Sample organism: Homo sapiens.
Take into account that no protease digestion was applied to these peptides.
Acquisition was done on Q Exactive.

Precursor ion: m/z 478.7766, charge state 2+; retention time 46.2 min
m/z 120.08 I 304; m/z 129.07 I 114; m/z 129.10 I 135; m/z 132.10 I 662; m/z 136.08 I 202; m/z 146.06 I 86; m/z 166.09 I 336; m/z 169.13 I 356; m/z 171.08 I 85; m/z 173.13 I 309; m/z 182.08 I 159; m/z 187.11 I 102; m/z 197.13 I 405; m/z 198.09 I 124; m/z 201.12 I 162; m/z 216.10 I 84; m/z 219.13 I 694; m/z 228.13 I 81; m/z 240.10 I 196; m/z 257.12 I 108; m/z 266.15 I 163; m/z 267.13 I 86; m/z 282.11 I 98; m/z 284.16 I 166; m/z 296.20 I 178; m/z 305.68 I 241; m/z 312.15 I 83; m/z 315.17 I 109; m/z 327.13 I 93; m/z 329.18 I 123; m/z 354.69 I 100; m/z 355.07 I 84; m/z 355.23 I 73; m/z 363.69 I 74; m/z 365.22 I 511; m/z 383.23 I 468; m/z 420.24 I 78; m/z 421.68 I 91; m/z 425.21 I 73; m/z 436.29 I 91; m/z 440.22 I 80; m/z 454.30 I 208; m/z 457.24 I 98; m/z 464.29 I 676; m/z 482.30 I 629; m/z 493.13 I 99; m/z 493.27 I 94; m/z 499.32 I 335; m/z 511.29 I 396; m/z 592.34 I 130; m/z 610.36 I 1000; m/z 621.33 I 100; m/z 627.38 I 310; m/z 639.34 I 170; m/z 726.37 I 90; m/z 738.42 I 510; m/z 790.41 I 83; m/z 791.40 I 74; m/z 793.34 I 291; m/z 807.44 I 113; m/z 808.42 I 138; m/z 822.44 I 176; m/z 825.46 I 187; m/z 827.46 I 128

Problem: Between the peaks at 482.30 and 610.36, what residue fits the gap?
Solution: The interval measures 128.06 and matches glutamine (Q), residue mass 128.06.

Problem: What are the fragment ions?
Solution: b6 610.36, y2 219.13, b5-H2O 464.29, y1 132.10, b5 482.30, b4-H2O 365.22, b7 738.42, b4 383.23, b2 197.13, int(PVSVQ) 511.29, a2 169.13, a5 454.30, b3 296.20, int(PVSVQQ) 639.34, int(PVS) 284.16, int(PVS-H2O) 266.15, y2-H2O 201.12, b8-NH3 808.42, b6-H2O 592.34, int(QS-H2O) 198.09, y3-H2O 329.18, b8-H2O 807.44, int(SVQ) 315.17, int(QQ) 257.12, int(VS) 187.11, y4-H2O 457.24, int(QS) 216.10, int(VQ) 228.13, a4 355.23

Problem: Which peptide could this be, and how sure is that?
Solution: {"VPVSVQQSL": "85%", "PVVSVQQSL": "10%"}

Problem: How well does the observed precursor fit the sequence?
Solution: We calculate m/z 478.7742, so the error is +5.0 ppm.

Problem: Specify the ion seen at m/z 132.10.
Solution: m/z 132.10 is due to y1, that is, the last residue (L), charge 1+.

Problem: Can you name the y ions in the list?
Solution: y1 and y2.